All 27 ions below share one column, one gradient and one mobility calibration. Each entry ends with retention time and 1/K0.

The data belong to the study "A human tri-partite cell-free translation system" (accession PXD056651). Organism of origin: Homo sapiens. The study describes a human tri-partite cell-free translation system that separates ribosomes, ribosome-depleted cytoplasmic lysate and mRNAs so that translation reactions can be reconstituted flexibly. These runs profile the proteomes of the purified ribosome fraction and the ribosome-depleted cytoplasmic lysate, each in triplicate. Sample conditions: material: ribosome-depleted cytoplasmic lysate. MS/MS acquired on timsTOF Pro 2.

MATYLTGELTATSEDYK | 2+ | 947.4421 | 71.5 min | 1.119
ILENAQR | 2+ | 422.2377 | 15.0 min | 0.754
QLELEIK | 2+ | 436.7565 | 54.3 min | 0.802
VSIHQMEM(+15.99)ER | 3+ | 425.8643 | 25.0 min | 0.725
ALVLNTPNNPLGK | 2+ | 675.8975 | 67.2 min | 0.970
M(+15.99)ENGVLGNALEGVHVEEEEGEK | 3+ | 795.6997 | 66.9 min | 0.971
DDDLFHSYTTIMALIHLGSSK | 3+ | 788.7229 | 104.7 min | 1.008
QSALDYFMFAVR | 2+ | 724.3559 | 104.2 min | 0.993
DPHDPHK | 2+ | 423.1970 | 0.8 min | 0.739
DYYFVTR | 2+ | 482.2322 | 54.1 min | 0.818
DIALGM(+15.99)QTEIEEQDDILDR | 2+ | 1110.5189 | 80.3 min | 1.198
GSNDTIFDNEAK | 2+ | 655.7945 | 36.6 min | 0.941
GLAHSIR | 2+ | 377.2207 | 12.1 min | 0.770
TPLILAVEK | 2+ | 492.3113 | 65.9 min | 0.859
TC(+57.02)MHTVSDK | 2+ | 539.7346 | 9.2 min | 0.848
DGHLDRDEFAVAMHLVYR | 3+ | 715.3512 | 77.7 min | 0.976
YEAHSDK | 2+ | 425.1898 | 1.5 min | 0.746
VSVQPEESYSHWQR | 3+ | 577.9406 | 42.2 min | 0.834
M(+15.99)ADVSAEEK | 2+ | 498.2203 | 10.5 min | 0.833
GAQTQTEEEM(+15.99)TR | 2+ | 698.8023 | 9.5 min | 0.930
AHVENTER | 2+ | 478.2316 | 6.0 min | 0.790
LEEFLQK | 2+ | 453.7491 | 43.3 min | 0.793
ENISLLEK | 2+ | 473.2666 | 47.9 min | 0.811
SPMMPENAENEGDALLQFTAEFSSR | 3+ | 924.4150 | 104.3 min | 1.113
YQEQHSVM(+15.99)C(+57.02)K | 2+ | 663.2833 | 9.1 min | 0.937
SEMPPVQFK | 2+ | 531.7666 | 53.8 min | 0.825
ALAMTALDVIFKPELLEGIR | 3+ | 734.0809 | 104.8 min | 0.909